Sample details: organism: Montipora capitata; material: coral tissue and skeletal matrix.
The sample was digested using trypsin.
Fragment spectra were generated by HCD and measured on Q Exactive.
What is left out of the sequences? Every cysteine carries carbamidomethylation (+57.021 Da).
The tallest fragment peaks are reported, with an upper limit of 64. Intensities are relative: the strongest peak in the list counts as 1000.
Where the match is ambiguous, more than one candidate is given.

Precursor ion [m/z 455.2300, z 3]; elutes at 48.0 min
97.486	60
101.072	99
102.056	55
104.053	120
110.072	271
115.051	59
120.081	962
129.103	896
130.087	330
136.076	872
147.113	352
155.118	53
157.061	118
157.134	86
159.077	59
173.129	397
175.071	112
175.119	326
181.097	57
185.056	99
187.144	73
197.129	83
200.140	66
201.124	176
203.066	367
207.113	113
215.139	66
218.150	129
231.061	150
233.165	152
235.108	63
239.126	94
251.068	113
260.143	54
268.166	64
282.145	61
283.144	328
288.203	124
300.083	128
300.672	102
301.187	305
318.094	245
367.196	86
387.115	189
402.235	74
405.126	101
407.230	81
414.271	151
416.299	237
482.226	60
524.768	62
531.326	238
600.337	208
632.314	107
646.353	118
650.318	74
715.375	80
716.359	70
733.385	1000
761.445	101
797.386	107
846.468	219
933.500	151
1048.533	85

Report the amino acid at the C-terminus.
R, arginine.

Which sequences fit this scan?
LSDDSISDDKIR, 99%

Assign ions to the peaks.
173.129,a2
175.119,y1
200.140,y3-NH3++
201.124,b2
288.203,y2
300.083,internal SDD-H2O
318.094,internal SDD
367.196,y6++
405.126,internal SDDS
416.299,y3
524.768,y9++
531.326,y4
646.353,y5
715.375,y6-H2O
716.359,y6-NH3
733.385,y6
846.468,y7
933.500,y8
1048.533,y9

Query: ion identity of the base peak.
m/z 733.385 corresponds to y6, i.e. the last 6 residues (SDDKIR), charge 1+.

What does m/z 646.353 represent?
m/z 646.353 corresponds to y5, i.e. the last 5 residues (DDKIR), charge 1+.

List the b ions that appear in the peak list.
b2.